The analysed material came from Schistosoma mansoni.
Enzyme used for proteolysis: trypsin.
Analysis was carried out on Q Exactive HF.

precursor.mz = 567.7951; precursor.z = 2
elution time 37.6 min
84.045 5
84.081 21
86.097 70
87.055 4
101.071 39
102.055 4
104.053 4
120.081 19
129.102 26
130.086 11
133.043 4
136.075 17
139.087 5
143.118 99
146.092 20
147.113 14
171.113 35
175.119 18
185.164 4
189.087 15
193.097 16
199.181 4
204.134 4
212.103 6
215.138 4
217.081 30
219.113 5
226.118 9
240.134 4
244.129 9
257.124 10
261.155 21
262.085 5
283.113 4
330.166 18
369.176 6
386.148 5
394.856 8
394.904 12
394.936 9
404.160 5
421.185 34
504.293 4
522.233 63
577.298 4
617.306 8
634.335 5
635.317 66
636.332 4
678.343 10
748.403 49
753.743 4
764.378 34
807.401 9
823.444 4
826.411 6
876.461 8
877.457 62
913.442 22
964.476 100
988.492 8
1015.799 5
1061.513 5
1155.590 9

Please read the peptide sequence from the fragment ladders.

The uncharged mass of the precursor at m/z 567.7951 (2+) is 1133.576 Da.

In the y series, reading runs from the C-terminus and begins at water plus a proton (19.018):
y1 147.113: +128.095 = K
y2 261.155: +114.042 = N
y3 421.185: +160.030 = C(+57.02)
y4 522.233: +101.048 = T
y5 635.317: +113.084 = L/I
y6 748.403: +113.086 = L/I
y8 964.476: +216.073 = a gap that could be D + T, or E + S
Remaining mass between the last y ion and MH+: 170.11 = a gap that could be A + V, or G + L/I

Combined: [170.11][216.073]LLTC[Carbamidomethyl]NK. These steps give only the mass of each gap. Each L may be isoleucine.

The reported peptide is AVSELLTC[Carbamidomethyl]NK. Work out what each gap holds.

- AV: calculated 170.106, observed 170.11
- SE: calculated 216.075, observed 216.073
Calculated mass 1133.575 Da; observed 1133.576 Da.

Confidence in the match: 0.99
Fragment ions:
- 147.113: y1
- 261.155: y2
- 421.185: y3
- 522.233: y4
- 635.317: y5
- 748.403: y6
- 964.476: y8
- 171.113: b2
- 129.102: y1-H2O
- 130.086: y1-NH3
- 244.129: y2-NH3
- 404.160: y3-NH3
- 617.306: y5-H2O
- 240.134: b3-H2O
- 369.176: b4-H2O
- 143.118: a2
- 189.087: internal SE-CO
- 215.138: internal LT
- 217.081: internal SE
- 262.085: internal TC[Carbamidomethyl]
- 330.166: internal SEL
- 84.045: E-H2O immonium
- 84.081: K-NH3 immonium
- 86.097: L/I immonium
- 87.055: N immonium
- 102.055: E immonium
- 133.043: C(cam) immonium